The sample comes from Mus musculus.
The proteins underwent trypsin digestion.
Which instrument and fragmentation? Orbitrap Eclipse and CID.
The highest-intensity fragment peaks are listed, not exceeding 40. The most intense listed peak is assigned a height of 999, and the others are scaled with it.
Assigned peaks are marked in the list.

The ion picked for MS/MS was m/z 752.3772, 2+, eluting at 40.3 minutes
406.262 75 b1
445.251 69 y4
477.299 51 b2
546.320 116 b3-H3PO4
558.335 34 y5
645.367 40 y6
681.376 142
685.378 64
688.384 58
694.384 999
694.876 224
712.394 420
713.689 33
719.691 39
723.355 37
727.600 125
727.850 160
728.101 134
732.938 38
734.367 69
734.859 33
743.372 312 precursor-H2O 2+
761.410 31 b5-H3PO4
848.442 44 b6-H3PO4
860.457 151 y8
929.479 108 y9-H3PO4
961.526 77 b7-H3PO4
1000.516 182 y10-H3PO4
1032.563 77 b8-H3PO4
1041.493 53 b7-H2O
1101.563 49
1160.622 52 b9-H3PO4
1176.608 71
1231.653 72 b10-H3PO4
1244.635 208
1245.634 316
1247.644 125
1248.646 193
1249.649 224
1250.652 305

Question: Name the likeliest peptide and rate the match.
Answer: [+304.2071]-TAS[+79.9663]TNSIAQAR [firm, 99%]

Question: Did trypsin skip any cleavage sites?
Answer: No missed sites.

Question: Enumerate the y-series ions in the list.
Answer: y4, y5, y6 and y8.

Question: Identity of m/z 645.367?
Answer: m/z 645.367 is labelled y6, which refers to the last 6 residues (SIAQAR), charge 1+.

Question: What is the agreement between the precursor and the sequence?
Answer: Theoretical m/z = 752.3780, thus error = -1.1 ppm.